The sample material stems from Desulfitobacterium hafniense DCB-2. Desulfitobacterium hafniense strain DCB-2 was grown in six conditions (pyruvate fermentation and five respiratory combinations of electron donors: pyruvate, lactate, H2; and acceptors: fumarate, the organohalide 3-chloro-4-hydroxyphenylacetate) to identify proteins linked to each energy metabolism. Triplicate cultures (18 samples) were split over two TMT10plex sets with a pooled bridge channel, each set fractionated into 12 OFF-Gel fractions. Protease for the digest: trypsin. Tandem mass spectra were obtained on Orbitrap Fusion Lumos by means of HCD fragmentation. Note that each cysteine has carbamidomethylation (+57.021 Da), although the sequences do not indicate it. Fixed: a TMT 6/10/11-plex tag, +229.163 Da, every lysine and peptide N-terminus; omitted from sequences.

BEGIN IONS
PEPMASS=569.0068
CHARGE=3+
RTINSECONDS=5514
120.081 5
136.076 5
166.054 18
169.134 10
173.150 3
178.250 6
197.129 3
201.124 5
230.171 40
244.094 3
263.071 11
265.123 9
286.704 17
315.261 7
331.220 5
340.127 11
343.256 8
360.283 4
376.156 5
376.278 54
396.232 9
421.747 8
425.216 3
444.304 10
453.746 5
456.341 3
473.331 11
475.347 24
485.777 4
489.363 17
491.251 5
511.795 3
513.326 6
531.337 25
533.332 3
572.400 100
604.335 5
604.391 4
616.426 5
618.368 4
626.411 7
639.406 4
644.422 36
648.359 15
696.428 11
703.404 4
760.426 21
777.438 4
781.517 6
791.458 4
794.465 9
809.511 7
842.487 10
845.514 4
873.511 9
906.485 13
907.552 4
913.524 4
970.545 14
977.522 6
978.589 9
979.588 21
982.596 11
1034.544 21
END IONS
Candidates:
* TLSLM[Oxidation]DAGVPVK (very high, 99%)
Formula: C70[13C]8H135N15[15N]2O22S
Mass error: +5.2 ppm
Intensity explained: 60%
Residues whose order the peaks leave open: none
What each peak is: VP-CO internal (169.134), VP internal (197.129), LS internal (201.124), cleaved tag (230.171), DAG internal (244.094), M[Oxidation]D internal (263.071), y3(2+) (286.704), b1 (331.220), LM[Oxidation]D internal (376.156), y1 (376.278), b2 (444.304), y2 (475.347), b3-H2O (513.326), b3 (531.337), y3 (572.400), a4 (616.426), b4-H2O (626.411), b4 (644.422), b5 (791.458), b6-CH4SO (842.487), b6 (906.485), b7-CH4SO (913.524), b8-CH4SO (970.545), b7 (977.522), b8 (1034.544)